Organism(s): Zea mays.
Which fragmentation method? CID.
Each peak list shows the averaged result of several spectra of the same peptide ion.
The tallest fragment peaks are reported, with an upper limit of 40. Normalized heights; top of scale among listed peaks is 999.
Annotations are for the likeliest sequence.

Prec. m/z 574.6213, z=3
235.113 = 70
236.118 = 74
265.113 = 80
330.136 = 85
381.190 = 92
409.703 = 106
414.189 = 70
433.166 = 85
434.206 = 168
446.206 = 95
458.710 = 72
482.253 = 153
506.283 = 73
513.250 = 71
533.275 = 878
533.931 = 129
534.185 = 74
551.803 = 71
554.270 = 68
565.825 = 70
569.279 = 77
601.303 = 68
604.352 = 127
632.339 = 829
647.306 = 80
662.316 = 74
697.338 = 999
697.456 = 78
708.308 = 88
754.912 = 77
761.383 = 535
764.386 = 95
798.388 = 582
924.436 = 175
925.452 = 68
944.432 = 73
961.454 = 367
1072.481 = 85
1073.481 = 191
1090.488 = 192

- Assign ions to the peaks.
    235.113 b(2)
  265.113 internal-YT
  381.190 b(8)^2+
  434.206 b(5)
  482.253 y(4)
  513.250 b(10)^2+
  533.275 b(6)
  604.352 a(7)
  632.339 b(7)
  647.306 b(13)-H2O^2+
  697.338 y(6)
  761.383 b(8)
  798.388 y(7)
  924.436 b(9)
  925.452 b(9) isotope
  944.432 y(8)-NH3
  961.454 y(8)
  1072.481 y(9)-H2O
  1073.481 y(9)-NH3
  1090.488 y(9)

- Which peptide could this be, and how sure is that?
  PHGAAVVEYTSQAYTK 99%

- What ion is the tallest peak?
  m/z 697.338 represents y(6), namely the last 6 residues (SQAYTK), charge 1+.

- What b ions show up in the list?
  b2, b5, b6, b7, b8, b9 and b10.